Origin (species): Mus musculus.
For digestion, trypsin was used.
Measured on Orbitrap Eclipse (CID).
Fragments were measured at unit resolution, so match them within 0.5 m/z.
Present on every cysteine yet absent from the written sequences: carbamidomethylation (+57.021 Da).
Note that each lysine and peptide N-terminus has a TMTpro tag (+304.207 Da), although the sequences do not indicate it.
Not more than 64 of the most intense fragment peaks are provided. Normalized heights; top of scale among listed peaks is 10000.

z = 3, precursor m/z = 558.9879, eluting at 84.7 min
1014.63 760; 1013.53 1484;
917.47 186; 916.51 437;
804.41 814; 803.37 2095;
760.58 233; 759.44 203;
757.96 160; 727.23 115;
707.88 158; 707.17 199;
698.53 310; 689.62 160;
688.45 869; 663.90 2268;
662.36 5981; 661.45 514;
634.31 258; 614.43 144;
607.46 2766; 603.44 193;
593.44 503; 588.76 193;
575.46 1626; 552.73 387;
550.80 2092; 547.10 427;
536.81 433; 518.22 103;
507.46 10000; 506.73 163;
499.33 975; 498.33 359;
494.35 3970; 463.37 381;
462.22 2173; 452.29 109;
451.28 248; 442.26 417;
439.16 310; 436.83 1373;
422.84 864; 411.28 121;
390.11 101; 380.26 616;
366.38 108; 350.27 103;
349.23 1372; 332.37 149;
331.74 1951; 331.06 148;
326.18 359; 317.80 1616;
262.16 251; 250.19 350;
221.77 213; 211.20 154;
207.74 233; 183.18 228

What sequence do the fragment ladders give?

Precursor neutral mass is 1673.942 Da (m/z 558.9879, charge state 3+).

From a start of water plus a proton (19.018), the y ions read from the C-terminal end:
y2 262.16: +243.14 = perhaps D + Q, or E + N, or G + W, or R + S (order unknown)
y3 349.23: +87.07 = S
y4 462.22: +112.99 = L/I
y5 575.46: +113.24 = L/I
y6 688.45: +112.99 = L/I
y7 803.37: +114.92 = D
y8 916.51: +113.14 = L/I
y9 1013.53: +97.02 = P
From the last y ion up to MH+: 661.42 = a stretch that the mass alone does not identify

b series, read from the N-terminus, beginning at a proton (1.007):
b1 442.26: +441.25 = H with the terminal +304.21
b2 499.33: +57.07 = G
b3 662.36: +163.03 = Y
b4 759.44: +97.08 = P

Combined: HGYPLDLLLS(243.14 Da). These steps give only the mass of each gap. I and L are not distinguished.

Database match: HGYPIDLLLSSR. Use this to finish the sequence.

243.14 = SR (calculated 243.133)
Whole peptide: calculated 1673.943 Da, measured 1673.942.

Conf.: confident
Interpreted peaks: [(507.46, "y9(2+)"), (662.36, "b3"), (494.35, "b6(2+)"), (607.46, "b8(2+)"), (663.90, "b9(2+)"), (462.22, "y4"), (803.37, "y7"), (550.80, "b7(2+)"), (331.74, "b3(2+)"), (575.46, "y5"), (1013.53, "y9"), (436.83, "b5(2+)"), (349.23, "y3"), (499.33, "b2"), (688.45, "y6"), (804.41, "y7 M+1"), (1014.63, "y9 M+1"), (380.26, "b4(2+)"), (916.51, "y8"), (442.26, "b1"), (463.37, "y4 M+1"), (498.33, "y9-H2O(2+)"), (250.19, "b2(2+)"), (698.53, "b10-H2O(2+)"), (634.31, "a3"), (262.16, "y2"), (221.77, "b1(2+)"), (759.44, "b4"), (917.47, "y8 M+1"), (689.62, "y6 M+1"), (350.27, "y3 M+1")]